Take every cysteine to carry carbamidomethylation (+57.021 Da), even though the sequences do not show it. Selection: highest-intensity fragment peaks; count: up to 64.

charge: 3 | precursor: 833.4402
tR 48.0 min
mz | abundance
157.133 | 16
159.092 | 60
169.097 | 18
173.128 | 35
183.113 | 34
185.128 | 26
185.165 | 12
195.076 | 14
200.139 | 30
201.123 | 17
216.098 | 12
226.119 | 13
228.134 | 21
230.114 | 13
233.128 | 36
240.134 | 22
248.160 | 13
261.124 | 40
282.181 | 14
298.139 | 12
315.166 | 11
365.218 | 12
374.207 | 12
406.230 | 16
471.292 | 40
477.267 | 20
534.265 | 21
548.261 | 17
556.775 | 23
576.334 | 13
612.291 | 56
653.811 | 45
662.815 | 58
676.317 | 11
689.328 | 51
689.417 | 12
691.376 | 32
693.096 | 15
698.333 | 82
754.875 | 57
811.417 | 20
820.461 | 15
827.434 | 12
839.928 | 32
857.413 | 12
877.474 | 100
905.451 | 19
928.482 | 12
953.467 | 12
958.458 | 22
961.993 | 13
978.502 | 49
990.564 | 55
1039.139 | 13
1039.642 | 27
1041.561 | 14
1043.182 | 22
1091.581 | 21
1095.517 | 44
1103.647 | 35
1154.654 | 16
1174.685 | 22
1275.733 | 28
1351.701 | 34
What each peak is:
173.128: int TV-CO
183.113: int TV-H2O
201.123: int TV
230.114: int QT
248.160: y(2)
406.230: y(4)
477.267: y(5)
548.261: b(10)²⁺
576.334: y(6)
612.291: b(11)²⁺
653.811: b(12)-H2O²⁺
662.815: b(12)²⁺
689.328: b(13)-H2O²⁺
689.417: y(7)
698.333: b(13)²⁺
754.875: b(14)²⁺
811.417: b(15)²⁺
820.461: y(8)
827.434: parent-H2O³⁺
839.928: b(16)²⁺
857.413: b(8)
877.474: y(9)
905.451: b(17)²⁺
958.458: b(9)
961.993: b(18)²⁺
990.564: y(10)
1095.517: b(10)
1103.647: y(11)
1174.685: y(12)
1275.733: y(13)
Ranked matches:
  AGNETVRETHQTALIGMLVASATK - high, 99%
Formula: C105H180N32O36S
Theoretical neutral mass: 2497.2959 Da
Explained intensity: 57%
Cleavages seen: 14 of 23
Protein match: Transcription-associated protein 1 (Nipped-A, Q8I8U7)
Organism: Drosophila melanogaster
Precursor neutral mass: 2497.299 Da
Another precursor seems to contribute: IAEPYITWGYPNLK, 2+, precursor 832.94. Ions: b(2) 185.128, y(4) 471.292, y(6) 691.376, y(8) 978.502, y(9) 1091.581, y(11) 1351.701

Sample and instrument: Sample origin: Drosophila melanogaster. The sample: material: ovary; genotype: transgenic Zucchini-TurboID; treatment: bait: Zucchini-TurboID; extract: streptavidin-enriched biotinylated peptides. The protease here was trypsin. Measured on Orbitrap Eclipse (HCD).